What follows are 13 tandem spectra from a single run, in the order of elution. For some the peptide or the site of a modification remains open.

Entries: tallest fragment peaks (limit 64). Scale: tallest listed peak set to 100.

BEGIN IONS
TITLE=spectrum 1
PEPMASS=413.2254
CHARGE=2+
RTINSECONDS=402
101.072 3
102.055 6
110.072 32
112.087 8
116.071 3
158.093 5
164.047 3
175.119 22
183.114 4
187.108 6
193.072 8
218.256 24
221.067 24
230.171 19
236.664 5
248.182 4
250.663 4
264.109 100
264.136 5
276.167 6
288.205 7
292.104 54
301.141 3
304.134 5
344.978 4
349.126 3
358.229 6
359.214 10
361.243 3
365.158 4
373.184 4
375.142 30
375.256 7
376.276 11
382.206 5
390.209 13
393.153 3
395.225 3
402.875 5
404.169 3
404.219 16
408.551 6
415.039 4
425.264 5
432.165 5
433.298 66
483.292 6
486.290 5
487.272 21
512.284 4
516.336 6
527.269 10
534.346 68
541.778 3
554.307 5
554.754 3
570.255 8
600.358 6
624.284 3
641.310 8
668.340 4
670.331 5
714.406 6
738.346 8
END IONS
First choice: no confident match

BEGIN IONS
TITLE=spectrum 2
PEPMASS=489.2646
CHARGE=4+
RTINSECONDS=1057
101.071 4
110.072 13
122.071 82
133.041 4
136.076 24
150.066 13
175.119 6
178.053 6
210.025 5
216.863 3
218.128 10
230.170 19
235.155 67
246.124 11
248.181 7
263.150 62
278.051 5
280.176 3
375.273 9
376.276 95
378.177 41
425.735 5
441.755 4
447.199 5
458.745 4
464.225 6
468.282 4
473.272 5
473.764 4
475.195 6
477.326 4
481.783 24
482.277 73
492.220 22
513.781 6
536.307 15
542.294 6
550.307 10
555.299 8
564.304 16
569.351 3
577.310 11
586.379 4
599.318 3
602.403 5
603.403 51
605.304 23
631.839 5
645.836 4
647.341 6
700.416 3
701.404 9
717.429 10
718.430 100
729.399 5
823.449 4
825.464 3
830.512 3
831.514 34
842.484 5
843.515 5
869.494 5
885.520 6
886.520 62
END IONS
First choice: (+229.16)-NVRPADSGTYQC(+57.02)K(+229.16), strong
Elemental formula: C77[13C]8H138N22[15N]2O26S | Matched intensity: 19% | Order taken from the database: N1-D6, S7-G8
Peak assignments: y1 376.276, y2 536.307, b6^2 441.755, b8^2 513.781, b9^2 564.304, b10^2 645.836, y3-17 647.341, b9-18^2 555.299, immonium Q 101.071, immonium Y 136.076, intact tag 230.170

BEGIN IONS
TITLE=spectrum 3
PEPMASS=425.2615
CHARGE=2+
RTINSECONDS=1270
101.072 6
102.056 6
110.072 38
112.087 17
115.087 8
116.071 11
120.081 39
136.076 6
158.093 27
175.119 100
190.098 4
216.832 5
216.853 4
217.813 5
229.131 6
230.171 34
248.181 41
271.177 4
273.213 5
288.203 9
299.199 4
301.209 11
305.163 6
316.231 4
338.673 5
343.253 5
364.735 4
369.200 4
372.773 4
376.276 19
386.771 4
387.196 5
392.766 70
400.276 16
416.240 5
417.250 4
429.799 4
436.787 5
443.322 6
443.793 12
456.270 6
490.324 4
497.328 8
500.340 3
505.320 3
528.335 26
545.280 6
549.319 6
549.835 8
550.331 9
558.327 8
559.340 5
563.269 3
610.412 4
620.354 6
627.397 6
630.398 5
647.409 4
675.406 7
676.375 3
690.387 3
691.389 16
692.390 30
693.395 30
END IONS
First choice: no reliable match

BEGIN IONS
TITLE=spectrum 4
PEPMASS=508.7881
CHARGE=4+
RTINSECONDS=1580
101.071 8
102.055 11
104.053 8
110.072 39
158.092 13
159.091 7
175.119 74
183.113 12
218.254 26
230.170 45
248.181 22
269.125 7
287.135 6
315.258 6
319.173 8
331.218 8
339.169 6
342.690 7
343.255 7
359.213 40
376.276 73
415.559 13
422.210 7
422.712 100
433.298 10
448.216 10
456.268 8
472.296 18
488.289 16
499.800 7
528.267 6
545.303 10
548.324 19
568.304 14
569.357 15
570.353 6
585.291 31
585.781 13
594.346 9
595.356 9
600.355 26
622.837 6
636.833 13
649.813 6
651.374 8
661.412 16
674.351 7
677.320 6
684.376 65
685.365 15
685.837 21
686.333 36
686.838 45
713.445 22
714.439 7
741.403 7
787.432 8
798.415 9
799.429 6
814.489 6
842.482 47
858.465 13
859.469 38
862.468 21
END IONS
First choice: (+229.16)-LC(+57.02)K(+229.16)DC(+57.02)HVIDGK(+229.16), strong
Elemental formula: C79[13C]12H153N20[15N]3O24S2 | Matched intensity: 21% | Order taken from the database: C2-D4
Peak assignments: y1 376.276, y2 433.298, y3 548.324, y4 661.412, b1 343.255, b4^2 488.289, b5^2 568.304, b6^2 636.833, a1 315.258, immonium H 110.072, intact tag 230.170

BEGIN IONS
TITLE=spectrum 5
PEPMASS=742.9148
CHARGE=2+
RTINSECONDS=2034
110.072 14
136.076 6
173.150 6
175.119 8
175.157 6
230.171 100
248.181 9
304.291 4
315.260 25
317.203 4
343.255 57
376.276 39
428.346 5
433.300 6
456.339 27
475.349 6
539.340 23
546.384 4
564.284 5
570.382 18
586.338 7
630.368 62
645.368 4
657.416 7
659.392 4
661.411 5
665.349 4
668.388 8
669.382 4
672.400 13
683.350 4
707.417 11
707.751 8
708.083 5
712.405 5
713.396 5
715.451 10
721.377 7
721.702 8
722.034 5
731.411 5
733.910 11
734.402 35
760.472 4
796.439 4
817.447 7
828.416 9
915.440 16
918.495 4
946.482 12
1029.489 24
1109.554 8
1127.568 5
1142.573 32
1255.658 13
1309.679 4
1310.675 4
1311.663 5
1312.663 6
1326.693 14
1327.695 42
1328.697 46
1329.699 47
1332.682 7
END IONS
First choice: (+229.16)-LLNSC(+57.02)EYK(+229.16), very strong
Elemental formula: C60[13C]8H111N13[15N]2O19S | Matched intensity: 51% | Order taken from the database: none
Peak assignments: y1 376.276, y2 539.340, y3 668.388, y4 828.416, y5 915.440, y6 1029.489, y7 1142.573, b1 343.255, b2 456.339, b3 570.382, b4 657.416, b5 817.447, b6 946.482, b7 1109.554, a1 315.260, a2 428.346, a6 918.495, p-18^2 733.910, p-17^2 734.402, immonium Y 136.076, intact tag 230.171

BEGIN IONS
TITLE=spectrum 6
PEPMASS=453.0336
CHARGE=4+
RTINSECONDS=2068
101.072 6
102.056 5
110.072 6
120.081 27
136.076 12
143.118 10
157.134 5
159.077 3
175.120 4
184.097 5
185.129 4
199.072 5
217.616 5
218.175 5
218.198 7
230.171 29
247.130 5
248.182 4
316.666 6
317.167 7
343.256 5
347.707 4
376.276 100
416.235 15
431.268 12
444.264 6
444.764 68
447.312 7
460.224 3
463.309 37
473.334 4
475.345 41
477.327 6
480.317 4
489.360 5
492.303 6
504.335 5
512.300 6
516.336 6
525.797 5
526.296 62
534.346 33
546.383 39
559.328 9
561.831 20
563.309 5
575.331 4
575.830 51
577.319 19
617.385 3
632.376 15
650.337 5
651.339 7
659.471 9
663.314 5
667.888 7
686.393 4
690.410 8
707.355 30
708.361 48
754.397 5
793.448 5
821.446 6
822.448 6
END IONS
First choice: (+229.16)-EK(+229.16)GDYVLAVK(+229.16), very strong
Elemental formula: C75[13C]12H144N15[15N]3O22 | Matched intensity: 49% | Order taken from the database: E1-D4
Peak assignments: y1 376.276, y2 475.345, y3 546.383, y4 659.471, b4^2 444.764, b5^2 526.296, b6^2 575.830, b7^2 632.376, b8^2 667.888, int. LA-28 157.134, int. LA 185.129, immonium E 102.056, immonium Y 136.076, intact tag 230.171

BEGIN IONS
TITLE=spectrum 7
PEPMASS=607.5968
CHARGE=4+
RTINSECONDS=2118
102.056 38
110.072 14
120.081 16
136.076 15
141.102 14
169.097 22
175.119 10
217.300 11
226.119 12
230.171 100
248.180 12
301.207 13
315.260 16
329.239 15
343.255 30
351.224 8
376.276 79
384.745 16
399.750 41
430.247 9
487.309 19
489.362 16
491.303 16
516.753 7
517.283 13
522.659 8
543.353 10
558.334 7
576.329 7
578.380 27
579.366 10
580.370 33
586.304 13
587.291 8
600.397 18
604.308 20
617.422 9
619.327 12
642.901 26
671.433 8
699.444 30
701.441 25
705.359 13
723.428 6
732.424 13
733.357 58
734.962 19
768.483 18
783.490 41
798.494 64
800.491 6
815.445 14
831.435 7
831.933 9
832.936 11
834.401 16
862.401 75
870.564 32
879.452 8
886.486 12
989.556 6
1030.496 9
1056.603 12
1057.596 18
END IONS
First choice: (+229.16)-AESSEEPALEK(+229.16)PPLDK(+229.16), very strong
Elemental formula: C99[13C]12H182N21[15N]3O35 | Matched intensity: 66% | Order taken from the database: S4-E5, P13-L14
Peak assignments: y1 376.276, y2 491.303, y4 701.441, y4^2 351.224, y5 798.494, y5^2 399.750, y6^2 578.380, y7^2 642.901, y8^2 699.444, y9^2 734.962, y10^2 783.490, y10^3 522.659, b1 301.207, b2 430.247, b3 517.283, b5 733.357, b6 862.401, b8 1030.496, b11^2 815.445, b4-18 586.304, a5 705.359, a6 834.401, int. PA-28 141.102, int. PA 169.097, int. EK(+229.16) 487.309, int. LEK(+229.16) 600.397, int. ALEK(+229.16) 671.433, int. PALEK(+229.16) 768.483, immonium E 102.056, intact tag 230.171

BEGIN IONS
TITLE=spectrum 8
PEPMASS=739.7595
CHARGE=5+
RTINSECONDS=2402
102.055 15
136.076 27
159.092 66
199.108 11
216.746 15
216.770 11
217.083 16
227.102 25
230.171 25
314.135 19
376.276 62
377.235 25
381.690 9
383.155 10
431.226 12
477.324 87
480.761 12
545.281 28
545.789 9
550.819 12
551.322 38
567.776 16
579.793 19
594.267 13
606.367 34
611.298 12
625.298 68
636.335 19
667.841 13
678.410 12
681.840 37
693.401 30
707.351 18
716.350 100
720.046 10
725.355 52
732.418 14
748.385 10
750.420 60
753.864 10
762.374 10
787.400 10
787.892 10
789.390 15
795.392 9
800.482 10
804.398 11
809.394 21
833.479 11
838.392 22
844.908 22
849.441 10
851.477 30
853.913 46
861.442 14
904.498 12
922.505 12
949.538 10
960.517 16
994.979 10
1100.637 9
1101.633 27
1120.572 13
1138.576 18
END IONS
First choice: (+229.16)-EHEHVVEC(+57.02)ISWAPESSYSSISEATGSETK(+229.16), very strong
Elemental formula: C153[13C]8H246N38[15N]2O57S | Matched intensity: 71% | Order taken from the database: E1-H4, W11-A12, P13-I20, S21-E22
Peak assignments: y1 376.276, y2 477.324, y3 606.367, y4 693.401, y5 750.420, y6 851.477, y7 922.505, y9 1138.576, y17^2 994.979, b4 762.374, b4^2 381.690, b5 861.442, b5^2 431.226, b6 960.517, b6^2 480.761, b7^2 545.281, b8^2 625.298, b9^2 681.840, b10^2 725.355, b12^2 853.913, y5-18 732.418, y7-18 904.498, y9-18 1120.572, b10-18^2 716.350, b11-18^2 809.394, b12-18^2 844.908, int. PE-28 199.108, int. ES 217.083, int. PE 227.102, int. PES 314.135, immonium E 102.055, immonium Y 136.076, immonium W 159.092, intact tag 230.171

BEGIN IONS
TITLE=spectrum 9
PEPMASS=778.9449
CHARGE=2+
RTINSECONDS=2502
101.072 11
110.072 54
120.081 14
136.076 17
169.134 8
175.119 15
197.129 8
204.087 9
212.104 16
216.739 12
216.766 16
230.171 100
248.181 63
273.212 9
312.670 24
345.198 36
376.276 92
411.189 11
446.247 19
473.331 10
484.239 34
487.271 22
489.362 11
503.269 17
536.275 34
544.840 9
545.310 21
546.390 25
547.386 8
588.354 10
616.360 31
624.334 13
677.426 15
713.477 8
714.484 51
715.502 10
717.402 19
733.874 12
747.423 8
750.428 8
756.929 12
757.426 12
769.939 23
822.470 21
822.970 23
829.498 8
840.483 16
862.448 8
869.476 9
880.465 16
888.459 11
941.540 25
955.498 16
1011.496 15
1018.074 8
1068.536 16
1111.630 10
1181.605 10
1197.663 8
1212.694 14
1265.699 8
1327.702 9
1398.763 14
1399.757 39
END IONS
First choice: (+229.16)-DTGITYMGIK(+229.16), very strong
Elemental formula: C64[13C]8H119N13[15N]2O20S | Matched intensity: 43% | Order taken from the database: none
Peak assignments: y1 376.276, y2 489.362, y3 546.390, y4 677.426, y5 840.483, y6 941.540, y8 1111.630, y9 1212.694, b1 345.198, b2 446.247, b3 503.269, b4 616.360, b5 717.402, b6 880.465, b7 1011.496, b8 1068.536, b9 1181.605, b6-18 862.448, a4 588.354, p-18^2 769.939, immonium Y 136.076, intact tag 230.171

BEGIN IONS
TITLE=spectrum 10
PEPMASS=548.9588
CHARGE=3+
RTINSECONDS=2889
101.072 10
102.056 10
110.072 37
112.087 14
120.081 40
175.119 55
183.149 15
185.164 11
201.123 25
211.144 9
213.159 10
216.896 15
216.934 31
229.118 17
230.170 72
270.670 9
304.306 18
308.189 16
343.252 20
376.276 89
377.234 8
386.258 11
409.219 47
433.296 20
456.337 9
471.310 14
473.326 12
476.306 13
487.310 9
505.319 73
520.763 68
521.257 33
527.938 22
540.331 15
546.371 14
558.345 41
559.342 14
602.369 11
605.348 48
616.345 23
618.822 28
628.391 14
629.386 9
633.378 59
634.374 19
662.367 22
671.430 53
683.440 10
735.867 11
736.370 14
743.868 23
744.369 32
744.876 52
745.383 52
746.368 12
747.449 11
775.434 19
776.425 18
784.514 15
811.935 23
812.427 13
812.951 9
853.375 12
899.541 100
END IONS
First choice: unknown
Several fragments fit a peptide of similar m/z: (+229.16)-IQSLLDIQEK(+229.16) (3+, m/z 549.01): y1 376.276, b2 471.310, y2 505.319, b3 558.345, y3 633.378, b4 671.430, b5 784.514, b6 899.541

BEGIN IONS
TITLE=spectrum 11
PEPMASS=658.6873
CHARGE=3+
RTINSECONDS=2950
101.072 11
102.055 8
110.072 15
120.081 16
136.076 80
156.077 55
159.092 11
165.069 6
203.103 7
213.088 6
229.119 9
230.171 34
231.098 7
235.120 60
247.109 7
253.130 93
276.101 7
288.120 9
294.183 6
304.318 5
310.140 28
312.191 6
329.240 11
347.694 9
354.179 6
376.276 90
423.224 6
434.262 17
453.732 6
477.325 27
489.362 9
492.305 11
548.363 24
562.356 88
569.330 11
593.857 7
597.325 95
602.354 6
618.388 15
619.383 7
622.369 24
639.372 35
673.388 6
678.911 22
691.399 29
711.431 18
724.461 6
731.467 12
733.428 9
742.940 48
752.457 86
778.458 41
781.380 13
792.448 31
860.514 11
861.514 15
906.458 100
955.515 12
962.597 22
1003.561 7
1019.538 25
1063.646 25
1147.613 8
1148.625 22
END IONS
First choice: (+229.16)-GFYPPDIYTEWK(+229.16), very strong
Elemental formula: C91[13C]8H138N16[15N]2O24 | Matched intensity: 44% | Order taken from the database: G1-F2, P4-D6
Peak assignments: y1 376.276, y2 562.356, y3 691.399, y4 792.448, y5 955.515, b2 434.262, b3 597.325, b6 906.458, b7 1019.538, y3-18 673.388, a3 569.330, int. PPD 310.140, int. PPDI 423.224, immonium E 102.055, immonium F 120.081, immonium Y 136.076, immonium W 159.092, intact tag 230.171

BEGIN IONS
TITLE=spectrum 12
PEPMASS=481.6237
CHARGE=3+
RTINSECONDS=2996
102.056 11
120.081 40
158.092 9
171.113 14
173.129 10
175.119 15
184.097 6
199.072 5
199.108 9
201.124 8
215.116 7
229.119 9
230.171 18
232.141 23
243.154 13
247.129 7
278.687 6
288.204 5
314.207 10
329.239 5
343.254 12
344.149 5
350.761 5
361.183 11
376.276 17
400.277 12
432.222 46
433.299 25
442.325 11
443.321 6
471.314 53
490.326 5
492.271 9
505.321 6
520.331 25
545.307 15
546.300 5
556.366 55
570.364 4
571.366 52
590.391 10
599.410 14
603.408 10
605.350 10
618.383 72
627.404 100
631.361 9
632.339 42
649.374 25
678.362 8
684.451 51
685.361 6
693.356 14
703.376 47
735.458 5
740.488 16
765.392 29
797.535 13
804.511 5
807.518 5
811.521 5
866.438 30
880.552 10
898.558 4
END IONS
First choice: (+229.16)-LVNALASLAEGR, very strong
Elemental formula: C60[13C]4H112N17[15N]O19 | Matched intensity: 42% | Order taken from the database: none
Peak assignments: y1 175.119, y2 232.141, y3 361.183, y4 432.222, y5 545.307, y6 632.339, y7 703.376, b1 343.254, b2 442.325, b3 556.366, b4 627.404, b5 740.488, b6 811.521, b7 898.558, y1-17 158.092, y2-17 215.116, y7-18 685.361, y10-18^2 492.271, b7-18 880.552, a4 599.410, immonium E 102.056, intact tag 230.171

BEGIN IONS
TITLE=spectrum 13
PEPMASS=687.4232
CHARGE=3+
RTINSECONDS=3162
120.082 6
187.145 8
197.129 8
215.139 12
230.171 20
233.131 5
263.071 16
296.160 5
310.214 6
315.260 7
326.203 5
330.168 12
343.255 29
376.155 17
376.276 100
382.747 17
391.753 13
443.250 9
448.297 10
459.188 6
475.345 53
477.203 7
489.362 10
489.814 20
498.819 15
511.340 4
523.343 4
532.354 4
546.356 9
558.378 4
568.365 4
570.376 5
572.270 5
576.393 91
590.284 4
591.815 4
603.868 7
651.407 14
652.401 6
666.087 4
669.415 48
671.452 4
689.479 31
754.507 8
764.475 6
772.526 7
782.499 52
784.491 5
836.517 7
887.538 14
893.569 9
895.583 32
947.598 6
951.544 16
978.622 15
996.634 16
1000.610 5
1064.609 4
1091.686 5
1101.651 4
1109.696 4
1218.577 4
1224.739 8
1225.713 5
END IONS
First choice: (+229.16)-IPAGTILTLDM(+15.99)LTVK(+229.16), very strong
Elemental formula: C88[13C]8H168N18[15N]2O26S | Matched intensity: 75% | Order taken from the database: P2-A3
Peak assignments: y1 376.276, y2 475.345, y3 576.393, y4 689.479, y5 836.517, y6 951.544, y7 1064.609, b1 343.255, b3 511.340, b4 568.365, b5 669.415, b6 782.499, b7 895.583, b8 996.634, b10 1224.739, y3-18 558.378, y6-64 887.538, b5-18 651.407, b8-18 978.622, a1 315.260, a6 754.507, p-64^3 666.087, int. TI-28 187.145, int. TI-18 197.129, int. TI 215.139, int. DM(+15.99) 263.071, int. TLD 330.168, int. LDM(+15.99) 376.155, int. LTLD 443.250, int. TLDM(+15.99) 477.203, intact tag 230.171

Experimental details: Origin (species): Rattus norvegicus. The study asks how gonadotropin-releasing hormone (GnRH) stimulation changes protein abundance and protein phosphorylation in the rat adenohypophysis, in relation to FSH synthesis and secretion. Male rats received a GnRH analog (gonadorelin) or served as negative controls, three pooled replicates per group. Samples were TMT-labelled, combined, fractionated by high-pH HPLC and analysed for the proteome and an IMAC-enriched phosphoproteome. Sample details: material: adenohypophysis; multiplexed conditions: negative control and GnRH (gonadorelin) treated. The protease used was trypsin. The spectra come from Q Exactive HF, and fragmentation was by HCD.